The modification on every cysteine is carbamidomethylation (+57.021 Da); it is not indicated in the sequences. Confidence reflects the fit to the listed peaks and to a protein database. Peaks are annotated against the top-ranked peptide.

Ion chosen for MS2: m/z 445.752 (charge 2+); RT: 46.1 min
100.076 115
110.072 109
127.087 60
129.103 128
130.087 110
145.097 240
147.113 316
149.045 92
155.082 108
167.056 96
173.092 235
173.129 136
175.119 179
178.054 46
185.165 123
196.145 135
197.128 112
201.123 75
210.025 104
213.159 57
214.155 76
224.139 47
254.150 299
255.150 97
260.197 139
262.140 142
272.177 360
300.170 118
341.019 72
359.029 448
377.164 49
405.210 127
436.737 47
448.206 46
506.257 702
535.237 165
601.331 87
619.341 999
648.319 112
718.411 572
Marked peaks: a2 145.097, b2-H2O 155.082, b2 173.092, int TV-CO 173.129, y1 175.119, int VL-CO 185.165, int TV 201.123, int VL 213.159, b3-H2O 254.150, y3 405.210, y4 506.257, y5-H2O 601.331, y5 619.341, y6 718.411
Potential peptides: {"ATVLTTER": "99%"}
Molecular formula: C37H67N11O14; Monoisotopic mass: 889.4869 Da; Matched intensity: 54%; Bond coverage: 5 of 7; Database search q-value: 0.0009; Species: Homo sapiens; Neutral mass: 889.489 Da; Order not shown by the fragments: A1-T2, T6-E7

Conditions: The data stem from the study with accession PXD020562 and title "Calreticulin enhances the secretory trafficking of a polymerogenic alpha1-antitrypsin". Organism: Homo sapiens. Conditions of this sample: strain: Huh7.5; material: hepatoma cells; treatment: transfected with eYFP-ATZ; extract: GFP-Trap pull-down of eYFP-ATZ. The digestion used trypsin. The experiment used HCD for fragmentation.